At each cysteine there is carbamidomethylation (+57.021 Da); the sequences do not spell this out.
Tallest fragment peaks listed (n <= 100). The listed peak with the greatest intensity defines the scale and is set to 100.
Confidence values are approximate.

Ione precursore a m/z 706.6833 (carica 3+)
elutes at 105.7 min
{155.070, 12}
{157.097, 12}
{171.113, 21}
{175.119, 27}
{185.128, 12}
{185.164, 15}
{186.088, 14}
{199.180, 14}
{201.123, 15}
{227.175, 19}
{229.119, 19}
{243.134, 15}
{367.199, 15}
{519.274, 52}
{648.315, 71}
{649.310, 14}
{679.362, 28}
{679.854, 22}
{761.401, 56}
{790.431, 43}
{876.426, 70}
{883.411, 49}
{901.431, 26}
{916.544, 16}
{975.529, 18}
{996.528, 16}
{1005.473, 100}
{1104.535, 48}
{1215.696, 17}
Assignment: VAVEGQSETIVEDIENMVR
ID confidence: 99%
Alternatives: none in contention
Error: -1.4 ppm; Backbone bonds with an ion: 9 of 18; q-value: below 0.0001; Protein: Dynamin-related protein 1E (A0A3Q7EJ96); Organism: Solanum lycopersicum
Peak identities: 171.113 [b2]; 175.119 [y1]; 186.088 [int. GQ]; 201.123 [int. VE-CO]; 229.119 [int. VE]; 243.134 [int. IE]; 519.274 [y4]; 648.315 [y5]; 761.401 [y6]; 876.426 [y7]; 883.411 [b9-H2O]; 901.431 [b9]; 1005.473 [y8]; 1104.535 [y9]

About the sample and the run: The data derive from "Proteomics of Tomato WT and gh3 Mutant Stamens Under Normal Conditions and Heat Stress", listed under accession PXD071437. The sample was sourced from Solanum lycopersicum. Experimental condition: strain: Micro-Tom; material: stamens from 10 mm floral buds. Proteolysis was carried out with trypsin. Instrument of acquisition: Q Exactive.